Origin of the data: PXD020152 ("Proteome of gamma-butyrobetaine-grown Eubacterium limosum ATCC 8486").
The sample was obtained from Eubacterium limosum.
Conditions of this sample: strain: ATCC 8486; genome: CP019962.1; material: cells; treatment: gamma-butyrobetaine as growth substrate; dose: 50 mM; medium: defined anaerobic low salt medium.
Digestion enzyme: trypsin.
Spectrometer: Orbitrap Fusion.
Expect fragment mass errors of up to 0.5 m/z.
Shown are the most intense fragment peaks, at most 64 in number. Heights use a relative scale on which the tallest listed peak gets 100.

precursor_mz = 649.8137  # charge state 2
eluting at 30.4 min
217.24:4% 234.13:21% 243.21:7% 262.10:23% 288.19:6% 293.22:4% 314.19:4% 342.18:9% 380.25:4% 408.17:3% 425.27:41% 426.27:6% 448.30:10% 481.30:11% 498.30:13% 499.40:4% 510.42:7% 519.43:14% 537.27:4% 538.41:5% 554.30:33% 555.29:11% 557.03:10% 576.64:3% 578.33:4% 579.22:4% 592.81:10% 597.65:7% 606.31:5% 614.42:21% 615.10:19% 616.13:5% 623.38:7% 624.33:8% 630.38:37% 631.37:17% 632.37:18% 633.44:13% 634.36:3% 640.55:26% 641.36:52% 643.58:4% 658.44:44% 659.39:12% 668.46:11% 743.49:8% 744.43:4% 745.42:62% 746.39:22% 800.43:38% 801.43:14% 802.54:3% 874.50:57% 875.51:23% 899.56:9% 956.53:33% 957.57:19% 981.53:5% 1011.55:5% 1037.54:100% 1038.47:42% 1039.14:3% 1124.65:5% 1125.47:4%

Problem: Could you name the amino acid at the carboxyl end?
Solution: R = arginine.

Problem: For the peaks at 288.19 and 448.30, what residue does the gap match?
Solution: With a residue mass of 160.03, cysteine (C) with carbamidomethylation matches the gap of 160.11.

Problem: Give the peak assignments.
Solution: 288.19: y2 | 448.30: y3 | 658.44: y5 | 745.42: y6 | 874.50: y7 | 1037.54: y8 | 519.43: y8^2 | 592.81: y9^2 | 262.10: b2 | 425.27: b3 | 554.30: b4 | 1011.55: b8 | 1124.65: b9 | 408.17: b3-NH3 | 537.27: b4-NH3 | 623.38: b5-H2O | 624.33: b5-NH3 | 234.13: a2 | 426.27: b3 isotope | 555.29: b4 isotope | 659.39: y5 isotope | 746.39: y6 isotope | 875.51: y7 isotope | 1038.47: y8 isotope | 1125.47: b9 isotope

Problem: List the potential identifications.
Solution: NFYESPLC[Carbamidomethyl]IR, 0.99

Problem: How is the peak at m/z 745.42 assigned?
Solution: That peak, m/z 745.42, is y6: the last 6 residues (SPLCIR), charge 1+.

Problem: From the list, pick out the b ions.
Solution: b2, b3, b4, b8 and b9.